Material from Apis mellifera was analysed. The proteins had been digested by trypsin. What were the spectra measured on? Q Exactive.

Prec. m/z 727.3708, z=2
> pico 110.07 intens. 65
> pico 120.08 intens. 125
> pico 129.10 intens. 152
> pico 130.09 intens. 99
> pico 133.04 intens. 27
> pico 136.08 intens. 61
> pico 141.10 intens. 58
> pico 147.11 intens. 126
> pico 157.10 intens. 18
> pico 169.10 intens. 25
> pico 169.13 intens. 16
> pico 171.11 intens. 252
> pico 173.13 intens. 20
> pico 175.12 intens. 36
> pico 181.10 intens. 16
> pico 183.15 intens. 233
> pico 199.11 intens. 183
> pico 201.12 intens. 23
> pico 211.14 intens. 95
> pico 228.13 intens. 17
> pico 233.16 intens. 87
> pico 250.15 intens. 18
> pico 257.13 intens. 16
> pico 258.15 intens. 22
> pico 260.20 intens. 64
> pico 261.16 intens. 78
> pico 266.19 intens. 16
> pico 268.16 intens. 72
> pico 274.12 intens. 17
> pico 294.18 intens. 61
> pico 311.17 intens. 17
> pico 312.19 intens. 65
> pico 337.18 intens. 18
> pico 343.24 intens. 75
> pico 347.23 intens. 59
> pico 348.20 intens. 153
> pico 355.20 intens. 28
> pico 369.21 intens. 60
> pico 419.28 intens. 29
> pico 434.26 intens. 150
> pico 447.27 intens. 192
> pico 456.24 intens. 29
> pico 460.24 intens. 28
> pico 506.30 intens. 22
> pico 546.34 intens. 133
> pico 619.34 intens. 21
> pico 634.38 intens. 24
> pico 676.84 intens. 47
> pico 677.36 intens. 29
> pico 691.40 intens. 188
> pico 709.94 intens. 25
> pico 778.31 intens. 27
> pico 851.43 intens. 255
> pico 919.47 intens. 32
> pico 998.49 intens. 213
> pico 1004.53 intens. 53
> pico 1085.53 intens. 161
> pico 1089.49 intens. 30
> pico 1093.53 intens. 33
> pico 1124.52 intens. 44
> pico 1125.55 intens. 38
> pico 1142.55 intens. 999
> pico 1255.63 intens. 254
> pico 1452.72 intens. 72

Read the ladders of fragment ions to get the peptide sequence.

With a charge of 2+, the precursor at m/z 727.3708 amounts to 1452.727 Da as a neutral molecule.

y series from the C-terminal end, starting value H2O + H+ (19.018):
y1 147.11: +128.09 = K
y2 260.20: +113.09 = L/I
y3 347.23: +87.03 = S
y4 434.26: +87.03 = S
y6 634.38: +200.12 = a gap (could be L/I + S, or T + V, in either order)
y7 691.40: +57.02 = G
y8 851.43: +160.03 = C(+57.02)
y9 998.49: +147.06 = F
y10 1085.53: +87.04 = S
y11 1142.55: +57.02 = G
y12 1255.63: +113.08 = L/I
Last y ion to MH+: 198.10 = a gap (could be P + T, in either order)

b fragments, read from the N-terminus, starting with one proton (1.007):
b2 199.11: +198.10 = a gap (could be P + T, in either order)
b3 312.19: +113.08 = L/I
b4 369.21: +57.02 = G
b5 456.24: +87.03 = S

Reading, N- to C-terminus: <gap 198.10>LGSFC(+57.02)G<gap 200.12>SSLK (unresolved stretches are given as masses). Mass does not tell L from I, so L stands for either.

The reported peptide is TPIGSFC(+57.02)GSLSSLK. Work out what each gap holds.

The gap of 198.10 is TP, calculated 198.100.
The gap of 200.12 is SL, calculated 200.116.
Calculated mass 1452.728 Da; observed 1452.727 Da.

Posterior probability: 99%
Ion assignments: 120.08 = immonium F, 129.10 = y1-H2O, 130.09 = y1-NH3, 133.04 = immonium C(cam), 147.11 = y1, 171.11 = a2, 173.13 = int(SL-CO), 181.10 = b2-H2O, 183.15 = int(PI-CO), 199.11 = b2, 201.12 = int(SL), 211.14 = int(PI), 258.15 = int(IGS), 260.20 = y2, 268.16 = int(PIG), 294.18 = b3-H2O, 312.19 = b3, 347.23 = y3, 355.20 = int(PIGS), 369.21 = b4, 434.26 = y4, 456.24 = b5, 634.38 = y6, 676.84 = y13^2, 691.40 = y7, 851.43 = y8, 998.49 = y9, 1085.53 = y10, 1089.49 = b11-H2O, 1124.52 = y11-H2O, 1142.55 = y11, 1255.63 = y12